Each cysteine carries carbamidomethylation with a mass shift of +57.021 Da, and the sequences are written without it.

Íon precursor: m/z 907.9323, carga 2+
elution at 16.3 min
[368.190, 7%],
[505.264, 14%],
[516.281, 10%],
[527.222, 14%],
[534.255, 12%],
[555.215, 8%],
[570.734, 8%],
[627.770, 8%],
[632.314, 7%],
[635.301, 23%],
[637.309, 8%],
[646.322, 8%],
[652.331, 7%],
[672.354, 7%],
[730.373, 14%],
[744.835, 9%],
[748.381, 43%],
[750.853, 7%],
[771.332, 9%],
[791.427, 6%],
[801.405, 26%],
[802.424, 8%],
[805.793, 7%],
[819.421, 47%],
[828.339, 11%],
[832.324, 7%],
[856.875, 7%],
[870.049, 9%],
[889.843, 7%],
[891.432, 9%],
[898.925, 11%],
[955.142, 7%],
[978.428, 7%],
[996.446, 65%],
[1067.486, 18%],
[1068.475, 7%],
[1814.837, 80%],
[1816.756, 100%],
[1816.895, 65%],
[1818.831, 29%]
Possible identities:
- GVETFTLAPAGTSSSM[Oxidation]SR | highly likely, 90%
Calculated monoisotopic mass: 1813.8516 Da
Cleavages seen: 6 of 17
From protein: N-acetylmuramoyl-L-alanine amidase (Amuc_0664, B2UPW6)
Location: 213-230
Precursor neutral mass: 1813.850 Da
Annotation:
  771.332 y7+
  828.339 y8+
  996.446 y10+
  1067.486 y11+
  534.255 b5+
  635.301 b6+
  748.381 b7+
  819.421 b8+
  978.428 y10-H2O+
  632.314 y13-H2O++
  730.373 b7-H2O+
  801.405 b8-H2O+
  791.427 a8+
  898.925 parent-H2O++

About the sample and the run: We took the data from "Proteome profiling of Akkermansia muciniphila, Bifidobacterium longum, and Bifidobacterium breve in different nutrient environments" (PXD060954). The biological source of the sample is Akkermansia muciniphila ATCC BAA-835. Experimental condition: strain: ATCC BAA-835; treatment: monoculture; medium: BHI base medium; material: cell pellet; time: 24 h. The sample was digested using trypsin. Spectra from timsTOF Pro.